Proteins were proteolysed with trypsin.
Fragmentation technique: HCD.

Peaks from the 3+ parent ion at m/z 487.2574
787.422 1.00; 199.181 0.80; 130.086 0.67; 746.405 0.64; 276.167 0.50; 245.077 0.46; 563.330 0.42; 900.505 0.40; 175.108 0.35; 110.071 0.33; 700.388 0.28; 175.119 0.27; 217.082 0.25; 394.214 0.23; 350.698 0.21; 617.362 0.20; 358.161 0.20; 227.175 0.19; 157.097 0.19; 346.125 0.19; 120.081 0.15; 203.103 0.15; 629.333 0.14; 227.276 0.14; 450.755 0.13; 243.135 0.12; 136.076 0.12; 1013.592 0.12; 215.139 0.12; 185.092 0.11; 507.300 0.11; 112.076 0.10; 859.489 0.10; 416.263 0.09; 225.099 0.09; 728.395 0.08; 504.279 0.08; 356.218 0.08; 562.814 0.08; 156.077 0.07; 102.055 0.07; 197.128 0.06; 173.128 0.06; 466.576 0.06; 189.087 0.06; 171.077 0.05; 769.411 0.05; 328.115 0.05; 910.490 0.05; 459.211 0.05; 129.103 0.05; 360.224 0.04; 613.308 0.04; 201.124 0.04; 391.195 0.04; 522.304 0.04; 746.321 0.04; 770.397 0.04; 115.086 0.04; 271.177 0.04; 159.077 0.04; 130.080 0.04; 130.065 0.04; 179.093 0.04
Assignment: TTDELISHFQLR
Probability correct: 99%
Mods: none
Calculated monoisotopic mass: 1458.7467 Da
Error: +2.5 ppm
Backbone bonds with an ion: 8 of 11
Peptide ends: one end was not made by the enzyme
Fragment ions: y6 = 787.422, internal LI-CO = 199.181, internal DE = 245.077, y4 = 563.330, y7 = 900.505, a2 = 175.108, immonium H = 110.071, y5 = 700.388, y1 = 175.119, internal TD = 217.082, y6²⁺ = 394.214, y5²⁺ = 350.698, internal DEL = 358.161, internal LI = 227.175, internal TDE = 346.125, immonium F = 120.081, b2 = 203.103, y10²⁺ = 629.333, y7²⁺ = 450.755, internal EL = 243.135, y8 = 1013.592, internal EL-CO = 215.139, b2-H2O = 185.092, y8²⁺ = 507.300, y3 = 416.263, internal SH = 225.099, internal ELI = 356.218, y9-H2O²⁺ = 562.814, immonium E = 102.055, internal IS-CO = 173.128, internal TD-CO = 189.087, y6-H2O = 769.411, internal TDE-H2O = 328.115, internal TDEL = 459.211, internal IS = 201.124, y6-NH3 = 770.397, y2-NH3 = 271.177